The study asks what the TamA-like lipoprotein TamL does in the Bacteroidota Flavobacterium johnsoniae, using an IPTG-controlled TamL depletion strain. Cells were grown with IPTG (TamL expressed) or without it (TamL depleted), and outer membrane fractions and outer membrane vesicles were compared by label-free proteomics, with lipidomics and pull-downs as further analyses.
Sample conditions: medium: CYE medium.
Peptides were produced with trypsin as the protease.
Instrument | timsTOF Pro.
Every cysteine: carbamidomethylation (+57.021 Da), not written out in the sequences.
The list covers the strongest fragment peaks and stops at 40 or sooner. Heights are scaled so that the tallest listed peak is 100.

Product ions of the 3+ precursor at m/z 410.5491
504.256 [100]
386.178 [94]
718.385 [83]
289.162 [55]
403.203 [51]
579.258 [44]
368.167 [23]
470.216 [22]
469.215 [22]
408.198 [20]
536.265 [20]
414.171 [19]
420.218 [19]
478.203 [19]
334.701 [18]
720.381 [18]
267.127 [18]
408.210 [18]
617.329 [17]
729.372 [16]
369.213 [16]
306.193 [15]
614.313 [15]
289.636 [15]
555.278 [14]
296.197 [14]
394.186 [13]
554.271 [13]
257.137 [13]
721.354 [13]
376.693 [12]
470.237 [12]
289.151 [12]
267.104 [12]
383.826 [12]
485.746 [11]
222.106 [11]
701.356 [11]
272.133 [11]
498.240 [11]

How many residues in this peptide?
Peptide length = 11 residues.

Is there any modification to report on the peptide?
No, there is none to report.

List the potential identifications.
NLFHTITNGGR - firm

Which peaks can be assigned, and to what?
272.133	y3-NH3
289.162	y3
386.178	y4-NH3
403.203	y4
504.256	y5
617.329	y6
701.356	y7-NH3
718.385	y7